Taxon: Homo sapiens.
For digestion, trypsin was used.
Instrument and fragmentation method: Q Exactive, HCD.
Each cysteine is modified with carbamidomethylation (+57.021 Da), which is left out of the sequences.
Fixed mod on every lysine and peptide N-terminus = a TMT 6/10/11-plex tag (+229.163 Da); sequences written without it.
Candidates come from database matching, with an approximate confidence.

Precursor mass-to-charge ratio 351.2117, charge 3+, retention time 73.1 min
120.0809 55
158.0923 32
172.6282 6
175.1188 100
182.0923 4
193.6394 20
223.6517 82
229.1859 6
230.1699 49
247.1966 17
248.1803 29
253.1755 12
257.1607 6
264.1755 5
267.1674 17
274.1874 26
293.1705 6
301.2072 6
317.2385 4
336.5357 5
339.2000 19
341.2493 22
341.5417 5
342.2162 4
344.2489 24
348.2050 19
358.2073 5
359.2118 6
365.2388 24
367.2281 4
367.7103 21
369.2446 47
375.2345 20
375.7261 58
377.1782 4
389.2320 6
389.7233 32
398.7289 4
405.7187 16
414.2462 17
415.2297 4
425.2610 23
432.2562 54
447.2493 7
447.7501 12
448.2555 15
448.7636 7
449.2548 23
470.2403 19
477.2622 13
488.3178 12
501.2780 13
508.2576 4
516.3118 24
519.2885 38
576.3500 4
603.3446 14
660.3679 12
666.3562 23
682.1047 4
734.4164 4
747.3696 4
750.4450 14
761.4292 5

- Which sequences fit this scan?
  #1 RFSGTVR, probability 99%

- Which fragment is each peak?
  120.0809 (imm. F), 158.0923 (y1-NH3), 175.1188 (y1), 193.6394 (b1++), 230.1699 (tag ion), 257.1607 (y2-NH3), 274.1874 (y2), 339.2000 (b4++), 358.2073 (y3-NH3), 375.2345 (y3), 389.7233 (b5++), 414.2462 (y4-H2O), 415.2297 (y4-NH3), 432.2562 (y4), 501.2780 (y5-H2O), 516.3118 (b2-NH3), 519.2885 (y5), 603.3446 (b3-NH3), 660.3679 (b4-NH3), 666.3562 (y6)

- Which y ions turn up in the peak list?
  y1, y2, y3, y4, y5 and y6.

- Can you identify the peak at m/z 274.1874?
  m/z 274.1874 is assigned as y2, that is, the last 2 residues (VR), charge 1+.

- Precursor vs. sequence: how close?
  Expected m/z 351.2118; deviation -0.4 ppm.